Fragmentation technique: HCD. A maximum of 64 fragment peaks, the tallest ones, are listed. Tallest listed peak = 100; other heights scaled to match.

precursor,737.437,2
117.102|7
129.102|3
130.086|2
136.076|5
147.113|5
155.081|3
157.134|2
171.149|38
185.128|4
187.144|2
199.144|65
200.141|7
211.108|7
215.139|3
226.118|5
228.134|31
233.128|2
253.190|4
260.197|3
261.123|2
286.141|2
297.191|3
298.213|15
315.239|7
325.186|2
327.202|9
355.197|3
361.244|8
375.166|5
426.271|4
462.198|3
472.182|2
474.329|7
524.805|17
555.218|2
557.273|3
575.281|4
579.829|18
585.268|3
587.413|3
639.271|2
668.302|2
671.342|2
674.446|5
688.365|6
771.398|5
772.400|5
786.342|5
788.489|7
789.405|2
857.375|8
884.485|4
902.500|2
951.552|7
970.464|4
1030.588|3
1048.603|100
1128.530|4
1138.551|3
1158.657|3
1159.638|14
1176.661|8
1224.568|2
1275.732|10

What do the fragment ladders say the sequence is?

Since the precursor at m/z 737.437 has charge 2+, its neutral mass is 1472.859 Da.

y ions read from the C-terminal end; the starting point is water plus a proton (19.018):
y1 147.113: +128.095 = K
y2 260.197: +113.084 = L/I
y3 361.244: +101.047 = T
y4 474.329: +113.085 = L/I
y5 587.413: +113.084 = L/I
y6 674.446: +87.033 = S
y7 788.489: +114.043 = N
y8 951.552: +163.063 = Y
y9 1048.603: +97.051 = P
y10 1176.661: +128.058 = Q
y11 1275.732: +99.071 = V
Delta (MH+ - last y): 198.13 = possibly V + V

Take a proton (1.007) as the start and read the b series from the N-terminus:
b2 199.144: +198.137 = possibly V + V
b3 298.213: +99.069 = V
b4 426.271: +128.058 = Q

So far the sequence reads {198.137}VQPYNSLLTLK, with masses in place of the unread parts. Each L may be isoleucine.

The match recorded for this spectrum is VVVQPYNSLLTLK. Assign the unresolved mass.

VV accounts for the 198.137 gap (calc. 198.137).
Peptide mass: 1472.860 Da (calculated).

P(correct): 99%
Fragment annotation: 129.102 (y1-H2O), 130.086 (y1-NH3), 136.076 (Imm-Y), 147.113 (y1), 171.149 (a2), 187.144 (int(LT-CO)), 199.144 (b2), 200.141 (int(VQ-CO)), 215.139 (int(LT)), 226.118 (int(QP)), 228.134 (int(VQ)), 233.128 (int(PY-CO)), 260.197 (y2), 261.123 (int(PY)), 298.213 (b3), 325.186 (int(VQP)), 327.202 (int(VVQ)), 361.244 (y3), 375.166 (int(PYN)), 426.271 (b4), 462.198 (int(PYNS)), 474.329 (y4), 524.805 (y9++), 575.281 (int(PYNSL)), 579.829 (y10-H2O++), 587.413 (y5), 674.446 (y6), 688.365 (int(PYNSLL)), 788.489 (y7), 951.552 (y8), 1030.588 (y9-H2O), 1048.603 (y9), 1158.657 (y10-H2O), 1159.638 (y10-NH3), 1176.661 (y10), 1275.732 (y11)